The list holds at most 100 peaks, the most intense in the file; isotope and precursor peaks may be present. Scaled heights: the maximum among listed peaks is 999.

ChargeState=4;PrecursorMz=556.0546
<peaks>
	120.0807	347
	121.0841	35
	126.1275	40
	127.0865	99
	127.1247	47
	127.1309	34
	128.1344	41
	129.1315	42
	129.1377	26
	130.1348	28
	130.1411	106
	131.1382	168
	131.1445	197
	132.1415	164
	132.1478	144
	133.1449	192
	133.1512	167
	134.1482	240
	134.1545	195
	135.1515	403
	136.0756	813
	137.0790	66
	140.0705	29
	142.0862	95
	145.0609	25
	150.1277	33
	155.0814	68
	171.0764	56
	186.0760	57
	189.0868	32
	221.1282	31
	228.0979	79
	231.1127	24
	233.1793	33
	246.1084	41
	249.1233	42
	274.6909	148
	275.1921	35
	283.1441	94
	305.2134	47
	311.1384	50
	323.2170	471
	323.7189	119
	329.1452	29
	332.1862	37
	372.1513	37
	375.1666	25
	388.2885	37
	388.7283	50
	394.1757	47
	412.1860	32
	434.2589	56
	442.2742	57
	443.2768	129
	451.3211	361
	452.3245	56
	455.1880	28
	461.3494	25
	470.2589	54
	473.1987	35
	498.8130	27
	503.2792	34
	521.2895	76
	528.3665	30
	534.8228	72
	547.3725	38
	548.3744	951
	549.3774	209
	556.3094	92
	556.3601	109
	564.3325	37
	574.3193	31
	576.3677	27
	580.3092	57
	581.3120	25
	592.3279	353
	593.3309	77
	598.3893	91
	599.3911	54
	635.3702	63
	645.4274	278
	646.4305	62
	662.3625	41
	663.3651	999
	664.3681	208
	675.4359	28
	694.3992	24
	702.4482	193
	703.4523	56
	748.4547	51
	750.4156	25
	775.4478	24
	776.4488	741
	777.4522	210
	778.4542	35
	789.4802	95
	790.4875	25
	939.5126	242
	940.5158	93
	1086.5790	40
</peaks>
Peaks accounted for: 451.3211 [y1 +K[TMTpro]], 548.3744 [y2 +P], 274.6909 [y2^2+], 645.4274 [y3 +P], 323.2170 [y3^2+], 702.4482 [y4 +G], 789.4802 [y5 +S], 434.2589 [b1 +[TMTpro]-E], 521.2895 [b2 +S], 592.3279 [b3 +A], 663.3651 [b4 +A], 776.4488 [b5 +I], 939.5126 [b6 +Y], 1086.5790 [b7 +F], 503.2792 [b2-H2O], 574.3193 [b3-H2O], 564.3325 [a3], 635.3702 [a4], 748.4547 [a5], 127.0865 [internal GP-CO], 145.0609 [internal SG], 155.0814 [internal GP], 171.0764 [internal TS-H2O], 189.0868 [internal TS], 221.1282 [internal FT-CO], 228.0979 [internal TSG-H2O], 231.1127 [internal FT-H2O], 246.1084 [internal TSG], 249.1233 [internal FT], 283.1441 [internal YF-CO], 311.1384 [internal YF], 394.1757 [internal YFT-H2O], 412.1860 [internal YFT], 120.0807 [imm(F)], 136.0756 [imm(Y)], 305.2134 [intact tag], 126.1275 [reporter], 127.1247 [reporter], 127.1309 [reporter], 128.1344 [reporter], 129.1315 [reporter], 129.1377 [reporter], 130.1348 [reporter], 130.1411 [reporter], 131.1382 [reporter], 131.1445 [reporter], 132.1415 [reporter], 132.1478 [reporter], 133.1449 [reporter], 133.1512 [reporter], 134.1482 [reporter], 134.1545 [reporter], 135.1515 [reporter], 121.0841 [imm(F) iso1], 137.0790 [imm(Y) iso1], 275.1921 [y2^2+ iso1], 323.7189 [y3^2+ iso1], 452.3245 [y1 iso1], 549.3774 [y2 iso1], 593.3309 [b3 iso1], 646.4305 [y3 iso1], 664.3681 [b4 iso1], 703.4523 [y4 iso1], 777.4522 [b5 iso1], 778.4542 [b5 iso2], 790.4875 [y5 iso1], 940.5158 [b6 iso1]
Best candidate: [TMTpro]-ESAAIYFTSGTSGPPK[TMTpro]
How sure: 0.99
Mods: a TMTpro tag on the N-terminus and a TMTpro tag on K16
Elemental formula: C88[13C]14H159N19[15N]4O31
Calculated monoisotopic mass: 2220.1923 Da
Mass error: -1.4 ppm
Matched intensity: 87%
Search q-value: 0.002
Order not fixed by the main ion series: T8-T11

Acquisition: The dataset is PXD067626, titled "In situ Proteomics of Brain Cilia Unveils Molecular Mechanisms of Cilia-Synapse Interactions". Origin (species): Mus musculus. Recorded for this sample: extract: streptavidin-enriched biotinylated proteins; fraction: fraction 6. Proteins were subjected to digestion with trypsin. Precursor fragmentation: HCD.